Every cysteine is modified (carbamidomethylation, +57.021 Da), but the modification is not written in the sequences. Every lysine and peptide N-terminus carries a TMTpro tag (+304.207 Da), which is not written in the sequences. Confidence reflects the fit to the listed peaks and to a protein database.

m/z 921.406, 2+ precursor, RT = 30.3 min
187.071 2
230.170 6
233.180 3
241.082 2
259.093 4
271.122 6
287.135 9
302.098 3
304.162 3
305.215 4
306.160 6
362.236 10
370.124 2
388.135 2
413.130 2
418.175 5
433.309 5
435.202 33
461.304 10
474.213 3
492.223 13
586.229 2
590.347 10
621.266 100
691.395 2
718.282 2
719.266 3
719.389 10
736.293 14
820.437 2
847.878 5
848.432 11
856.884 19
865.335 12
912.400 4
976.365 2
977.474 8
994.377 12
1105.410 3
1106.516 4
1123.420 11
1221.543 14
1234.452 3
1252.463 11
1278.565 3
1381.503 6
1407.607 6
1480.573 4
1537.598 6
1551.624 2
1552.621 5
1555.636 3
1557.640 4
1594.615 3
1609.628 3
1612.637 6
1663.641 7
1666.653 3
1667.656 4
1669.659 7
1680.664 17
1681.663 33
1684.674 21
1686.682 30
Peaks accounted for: internal-GE at 187.071, internal-EE-18 at 241.082, internal-EE at 259.093, y2-17 at 287.135, internal-EDG at 302.098, y2 at 304.162, whole tag at 305.215, b1 at 362.236, internal-EEE-18 at 370.124, internal-EEE at 388.135, y3-17 at 418.175, a2 at 433.309, y3 at 435.202, b2 at 461.304, internal-GEMR at 474.213, b3 at 590.347, y5 at 621.266, a4 at 691.395, y6-18 at 718.282, y6-17 at 719.266, b4 at 719.389, y6 at 736.293, a5 at 820.437, b12(2+) at 847.878, b5 at 848.432, y7 at 865.335, precursor-18(2+) at 912.400, y8-18 at 976.365, b6 at 977.474, y8 at 994.377, y9-18 at 1105.410, b7 at 1106.516, y9 at 1123.420, b8 at 1221.543, y10-18 at 1234.452, y10 at 1252.463, b9 at 1278.565, y11 at 1381.503, b10 at 1407.607, y12 at 1480.573
Match: GVEEEEEDGEMRE - firm, 99%
Modified residues: only the fixed ones
Source protein: Small nuclear ribonucleoprotein F (Snrpf, P62307)
Protein positions: 74-86
Organism: Mus musculus

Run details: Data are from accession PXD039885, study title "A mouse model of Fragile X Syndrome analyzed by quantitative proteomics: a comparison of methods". The sample was sourced from Mus musculus. Conditions of this sample: material: cerebellum; tmt mix: wild type and Fmr1 knockout. Enzyme: trypsin. MS instrument: Orbitrap Eclipse | fragmentation: HCD.